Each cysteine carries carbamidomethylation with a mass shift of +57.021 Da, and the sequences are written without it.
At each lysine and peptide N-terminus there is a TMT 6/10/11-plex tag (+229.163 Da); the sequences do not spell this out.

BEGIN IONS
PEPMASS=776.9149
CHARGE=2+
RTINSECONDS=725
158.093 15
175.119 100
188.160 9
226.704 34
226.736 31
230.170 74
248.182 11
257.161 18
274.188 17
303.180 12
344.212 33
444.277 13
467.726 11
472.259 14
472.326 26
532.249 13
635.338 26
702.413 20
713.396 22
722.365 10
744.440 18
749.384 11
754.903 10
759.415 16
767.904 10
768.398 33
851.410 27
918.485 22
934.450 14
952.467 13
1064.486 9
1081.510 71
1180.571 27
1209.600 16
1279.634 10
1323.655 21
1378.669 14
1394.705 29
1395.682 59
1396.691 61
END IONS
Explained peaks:
| m/z | ion |
|---|---|
| 175.119 | y1 +R |
| 274.188 | y2 +V |
| 472.326 | y4 +VV |
| 702.413 | y6 +TE |
| 918.485 | y8 +SE |
| 1209.600 | y10 +QY |
| 344.212 | b1 +N |
| 635.338 | b3 +QY |
| 722.365 | b4 +S |
| 851.410 | b5 +E |
| 952.467 | b6 +T |
| 1081.510 | b7 +E |
| 1180.571 | b8 +V |
| 1279.634 | b9 +V |
| 158.093 | y1-17 |
| 257.161 | y2-17 |
| 934.450 | b6-18 |
| 1064.486 | b7-17 |
| 444.277 | a2 |
| 767.904 | prec-18^2 |
| 768.398 | prec-17^2 |
| 230.170 | intact tag |
Likeliest peptide: NQYSETEVVVR
Conf.: 90%
Elemental formula: C64[13C]4H110N17[15N]O23
Calculated mass: 1551.8096 Da
Mass error: +3.6 ppm
Intensity explained: 60%
Cleavages seen: 9 of 10
Residues the ladder does not order: Q2-Y3

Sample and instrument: The sample analysed here came from Arabidopsis thaliana. The sample: material: whole seedlings. The protease used was trypsin. MS2 spectra: HCD, acquired on Q Exactive.